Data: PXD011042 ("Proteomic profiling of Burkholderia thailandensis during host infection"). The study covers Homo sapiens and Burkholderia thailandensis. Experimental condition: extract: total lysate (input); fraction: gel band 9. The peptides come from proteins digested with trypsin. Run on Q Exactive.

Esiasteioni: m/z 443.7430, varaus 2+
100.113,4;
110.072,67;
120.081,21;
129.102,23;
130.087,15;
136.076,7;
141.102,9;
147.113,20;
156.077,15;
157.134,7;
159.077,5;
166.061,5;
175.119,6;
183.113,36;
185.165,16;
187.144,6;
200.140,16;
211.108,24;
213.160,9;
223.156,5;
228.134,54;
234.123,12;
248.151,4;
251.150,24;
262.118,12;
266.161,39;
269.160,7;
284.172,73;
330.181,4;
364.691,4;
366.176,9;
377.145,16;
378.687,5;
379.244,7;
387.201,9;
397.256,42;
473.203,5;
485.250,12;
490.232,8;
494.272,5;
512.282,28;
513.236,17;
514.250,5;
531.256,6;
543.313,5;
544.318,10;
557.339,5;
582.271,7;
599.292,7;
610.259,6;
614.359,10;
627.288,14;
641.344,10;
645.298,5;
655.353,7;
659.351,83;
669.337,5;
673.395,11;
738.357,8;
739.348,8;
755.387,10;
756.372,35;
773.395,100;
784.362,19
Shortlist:
#1 INFDIHK [0.99]
PTMs: none
Formula: C41H63N11O11
Monoisotopic mass: 885.4709 Da
Backbone bonds with an ion: 6 of 6
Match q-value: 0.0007
Protein: 3-hydroxyacyl-[acyl-carrier-protein] dehydratase FabZ (fabZ, Q2SWY7)
Protein positions: 11-17
Stretches of unproven order: none
Interpreted peaks: imm(H) = 110.072, imm(F) = 120.081, y1-H2O = 129.102, y1-NH3 = 130.087, y1 = 147.113, a2 = 200.140, b2-NH3 = 211.108, int(IH-CO) = 223.156, b2 = 228.134, int(NF-CO) = 234.123, int(IH) = 251.150, int(NF) = 262.118, y2-H2O = 266.161, y2 = 284.172, y5²⁺ = 330.181, int(DIH) = 366.176, int(NFD) = 377.145, y6-NH3²⁺ = 378.687, y3-H2O = 379.244, y6²⁺ = 387.201, y3 = 397.256, b4-NH3 = 473.203, b4 = 490.232, y4-H2O = 494.272, y4 = 512.282, y5-H2O = 641.344, y5 = 659.351, y6-H2O = 755.387, y6-NH3 = 756.372, y6 = 773.395